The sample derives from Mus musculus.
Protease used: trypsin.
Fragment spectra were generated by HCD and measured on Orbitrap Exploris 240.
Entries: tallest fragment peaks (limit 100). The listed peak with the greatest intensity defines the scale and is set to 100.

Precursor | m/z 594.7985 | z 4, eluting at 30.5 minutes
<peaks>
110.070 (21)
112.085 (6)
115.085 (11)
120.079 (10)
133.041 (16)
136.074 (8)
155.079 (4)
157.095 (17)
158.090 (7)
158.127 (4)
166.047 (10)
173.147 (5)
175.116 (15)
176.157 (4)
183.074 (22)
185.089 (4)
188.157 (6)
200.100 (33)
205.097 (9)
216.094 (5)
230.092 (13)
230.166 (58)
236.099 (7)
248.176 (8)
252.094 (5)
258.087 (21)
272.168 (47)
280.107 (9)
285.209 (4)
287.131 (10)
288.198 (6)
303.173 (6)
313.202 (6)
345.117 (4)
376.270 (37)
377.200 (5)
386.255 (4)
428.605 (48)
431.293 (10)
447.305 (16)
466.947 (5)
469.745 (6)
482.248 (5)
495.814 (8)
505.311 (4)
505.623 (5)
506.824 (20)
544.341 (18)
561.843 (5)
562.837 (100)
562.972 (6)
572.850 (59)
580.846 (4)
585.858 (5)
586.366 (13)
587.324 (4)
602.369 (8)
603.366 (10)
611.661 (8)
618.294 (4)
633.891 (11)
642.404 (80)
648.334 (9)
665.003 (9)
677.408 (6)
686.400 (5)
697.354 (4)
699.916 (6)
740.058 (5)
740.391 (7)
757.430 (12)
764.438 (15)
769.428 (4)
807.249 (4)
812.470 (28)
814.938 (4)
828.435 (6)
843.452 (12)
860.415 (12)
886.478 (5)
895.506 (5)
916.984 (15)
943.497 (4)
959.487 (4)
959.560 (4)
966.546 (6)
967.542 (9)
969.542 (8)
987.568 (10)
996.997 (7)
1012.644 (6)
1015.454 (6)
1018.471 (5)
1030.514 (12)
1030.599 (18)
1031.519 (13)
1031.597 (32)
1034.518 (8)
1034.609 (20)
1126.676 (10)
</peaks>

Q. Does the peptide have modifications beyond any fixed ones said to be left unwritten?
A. Yes, specifically carbamidomethylation on C5, a TMT 6/10/11-plex tag on K13 and a TMT 6/10/11-plex tag on K14.

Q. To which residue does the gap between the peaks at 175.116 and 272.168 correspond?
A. The gap amounts to 97.052; the matching residue is proline (P) at residue mass 97.053.

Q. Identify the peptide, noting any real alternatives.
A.
1. AQSPC(cam)FGDDDPAK(tmt)K(tmt)EPR	99%

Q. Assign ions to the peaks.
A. 112.085 is immonium R-NH3; 120.079 is immonium F; 133.041 is immonium C(cam); 158.090 is y1-NH3; 175.116 is y1; 183.074 is b2-NH3; 200.100 is b2; 230.166 is intact tag; 272.168 is y2; 287.131 is b3; 345.117 is int. SPC(cam); 428.605 is y7^3; 466.947 is y8^3; 611.661 is y12^3; 633.891 is y7-NH3^2; 642.404 is y7^2; 665.003 is y13^3; 697.354 is y14^3; 699.916 is y8^2; 757.430 is y9^2; 814.938 is y10^2; 843.452 is y11^2; 916.984 is y12^2; 996.997 is y13^2; 1012.644 is int. PAK(tmt)K(tmt)E

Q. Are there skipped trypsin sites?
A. Missed after K13 and K14; count 2.